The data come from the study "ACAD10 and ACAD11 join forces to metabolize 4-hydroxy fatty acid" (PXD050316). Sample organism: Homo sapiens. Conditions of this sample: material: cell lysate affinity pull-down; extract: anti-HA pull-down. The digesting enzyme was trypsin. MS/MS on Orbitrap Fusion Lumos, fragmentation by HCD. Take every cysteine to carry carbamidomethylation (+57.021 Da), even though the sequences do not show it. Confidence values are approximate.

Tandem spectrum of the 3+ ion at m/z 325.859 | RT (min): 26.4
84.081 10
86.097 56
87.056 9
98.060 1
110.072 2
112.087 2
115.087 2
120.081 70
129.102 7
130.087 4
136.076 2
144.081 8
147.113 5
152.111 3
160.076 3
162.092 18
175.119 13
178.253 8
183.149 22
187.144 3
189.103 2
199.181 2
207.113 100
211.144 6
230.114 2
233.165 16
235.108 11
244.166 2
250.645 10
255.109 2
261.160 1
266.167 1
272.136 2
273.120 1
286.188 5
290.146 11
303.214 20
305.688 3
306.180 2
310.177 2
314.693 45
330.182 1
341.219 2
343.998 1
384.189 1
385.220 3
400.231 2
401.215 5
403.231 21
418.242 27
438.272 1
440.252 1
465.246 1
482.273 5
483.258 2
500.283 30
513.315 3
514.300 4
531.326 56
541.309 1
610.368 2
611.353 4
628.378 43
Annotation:
immonium K-NH3 84.081
immonium L/I 86.097
immonium R-NH3 112.087
immonium F 120.081
y1-H2O 129.102
y1-NH3 130.087
y1 147.113
y2(2+) 152.111
internal LP-CO 183.149
a2 207.113
internal LP 211.144
internal FL-CO 233.165
b2 235.108
internal FL 261.160
y4(2+) 266.167
internal DR 272.136
y2-NH3 286.188
y2 303.214
y5-H2O(2+) 305.688
y5-NH3(2+) 306.180
y5(2+) 314.693
b3-H2O 330.182
internal LDR 385.220
y3-H2O 400.231
y3-NH3 401.215
y3 418.242
internal PLDR 482.273
y4-H2O 513.315
y4-NH3 514.300
y4 531.326
y5-H2O 610.368
y5-NH3 611.353
y5 628.378
First choice: SFLPLDRK
ID confidence: 99%
Mods: none
Elemental formula: C45H74N12O12
Monoisotopic mass: 974.5549 Da
Explained intensity: 77%
Bond coverage: 6 of 7
Organism: Homo sapiens
Stretches of unproven order: S1-F2